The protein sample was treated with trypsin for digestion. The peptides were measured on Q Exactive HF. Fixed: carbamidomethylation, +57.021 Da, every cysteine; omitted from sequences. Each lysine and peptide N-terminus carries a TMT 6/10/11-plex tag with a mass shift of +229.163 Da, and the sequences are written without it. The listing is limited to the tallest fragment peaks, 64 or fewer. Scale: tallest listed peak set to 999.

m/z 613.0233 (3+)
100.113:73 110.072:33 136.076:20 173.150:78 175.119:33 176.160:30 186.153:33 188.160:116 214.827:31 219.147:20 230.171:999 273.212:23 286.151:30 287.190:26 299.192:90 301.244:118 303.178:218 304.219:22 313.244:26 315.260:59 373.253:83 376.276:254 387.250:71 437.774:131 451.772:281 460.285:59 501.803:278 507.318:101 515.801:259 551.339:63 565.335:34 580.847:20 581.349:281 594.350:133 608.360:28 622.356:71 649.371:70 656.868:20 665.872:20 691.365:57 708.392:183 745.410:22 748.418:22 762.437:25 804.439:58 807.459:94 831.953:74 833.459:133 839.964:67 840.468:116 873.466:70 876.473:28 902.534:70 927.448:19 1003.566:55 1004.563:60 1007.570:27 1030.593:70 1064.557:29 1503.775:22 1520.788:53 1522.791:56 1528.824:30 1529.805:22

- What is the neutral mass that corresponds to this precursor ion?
  M = (m/z − 1.00728) × 3 = 1836.048 Da.

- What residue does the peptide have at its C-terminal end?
  K (lysine).

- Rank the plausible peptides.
  GKEEQVNSMK
Posterior probability: 0.99
Runners-up: none in contention

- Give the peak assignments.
  y1 at 376.276, y2 at 507.318, y3 at 594.350, y4 at 708.392, y5 at 807.459, y7 at 1064.557, b1 at 287.190, b3++ at 387.250, b4 at 902.534, b4++ at 451.772, b5 at 1030.593, b5++ at 515.801, b6++ at 565.335, b7++ at 622.356, b8++ at 665.872, y4-NH3 at 691.365, b8-H2O++ at 656.868, intact tag at 230.171

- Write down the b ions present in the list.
  b1, b3, b4, b5, b6, b7 and b8.

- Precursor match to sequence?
  The calculated m/z is 613.0201, so the error is +5.3 ppm.

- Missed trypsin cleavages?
  1, C-terminal to K2.